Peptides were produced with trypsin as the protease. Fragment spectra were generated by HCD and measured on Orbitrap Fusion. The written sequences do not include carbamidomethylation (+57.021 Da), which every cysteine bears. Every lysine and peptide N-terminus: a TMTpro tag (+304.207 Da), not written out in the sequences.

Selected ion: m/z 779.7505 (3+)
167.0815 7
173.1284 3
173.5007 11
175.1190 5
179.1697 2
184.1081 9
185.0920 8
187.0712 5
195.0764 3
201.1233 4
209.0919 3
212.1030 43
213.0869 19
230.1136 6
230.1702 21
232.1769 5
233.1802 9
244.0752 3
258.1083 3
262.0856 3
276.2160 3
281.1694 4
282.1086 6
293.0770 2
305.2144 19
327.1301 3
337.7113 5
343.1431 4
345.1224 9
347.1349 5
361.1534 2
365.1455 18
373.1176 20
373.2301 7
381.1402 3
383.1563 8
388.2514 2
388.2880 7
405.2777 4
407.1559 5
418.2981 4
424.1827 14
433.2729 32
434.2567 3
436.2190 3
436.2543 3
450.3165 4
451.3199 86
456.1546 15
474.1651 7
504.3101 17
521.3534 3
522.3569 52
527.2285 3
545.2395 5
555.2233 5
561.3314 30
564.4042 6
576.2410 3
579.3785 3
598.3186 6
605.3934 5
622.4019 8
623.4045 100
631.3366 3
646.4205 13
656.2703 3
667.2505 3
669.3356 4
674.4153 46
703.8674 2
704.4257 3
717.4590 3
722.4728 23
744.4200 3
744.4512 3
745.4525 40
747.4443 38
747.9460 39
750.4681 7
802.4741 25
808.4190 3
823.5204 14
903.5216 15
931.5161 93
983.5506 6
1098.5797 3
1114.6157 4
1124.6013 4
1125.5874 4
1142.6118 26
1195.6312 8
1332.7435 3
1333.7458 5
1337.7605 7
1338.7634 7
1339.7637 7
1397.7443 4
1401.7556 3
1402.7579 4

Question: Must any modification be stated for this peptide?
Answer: None to report.

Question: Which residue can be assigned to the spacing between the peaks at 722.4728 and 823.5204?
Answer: A gap of 101.0476 fits threonine (T), residue mass 101.0477.

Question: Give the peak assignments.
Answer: 451.3199 = y1 | 522.3569 = y2 | 623.4045 = y3 | 722.4728 = y4 | 823.5204 = y5 | 983.5506 = y6 | 1098.5797 = y7 | 1195.6312 = y8 | 598.3186 = y8 2+ | 703.8674 = y10 2+ | 433.2729 = b1 | 504.3101 = b2 | 561.3314 = b3 | 674.4153 = b4 | 745.4525 = b5 | 802.4741 = b6 | 931.5161 = b7 | 1142.6118 = b9 | 605.3934 = y3-H2O | 1124.6013 = b9-H2O | 1125.5874 = b9-NH3 | 405.2777 = a1 | 646.4205 = a4 | 717.4590 = a5 | 903.5216 = a7 | 1114.6157 = a9 | 173.1284 = TV-CO internal | 184.1081 = PN-CO internal | 185.0920 = PD-CO internal | 187.0712 = GE internal | 201.1233 = TV internal | 212.1030 = PN internal | 213.0869 = PD internal | 244.0752 = CT-H2O internal | 258.1083 = AGE internal | 262.0856 = CT internal | 327.1301 = NPD internal | 343.1431 = CTV-H2O internal | 361.1534 = CTV internal | 373.1176 = PDC internal | 424.1827 = PNPD internal | 474.1651 = PDCT internal | 305.2144 = tag ion

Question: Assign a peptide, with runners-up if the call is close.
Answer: QAGLAGEPNPDCTVTAK
Confidence: 0.99

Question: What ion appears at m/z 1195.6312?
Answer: Assignment for m/z 1195.6312: y8, i.e. the last 8 residues (PDCTVTAK), charge 1+.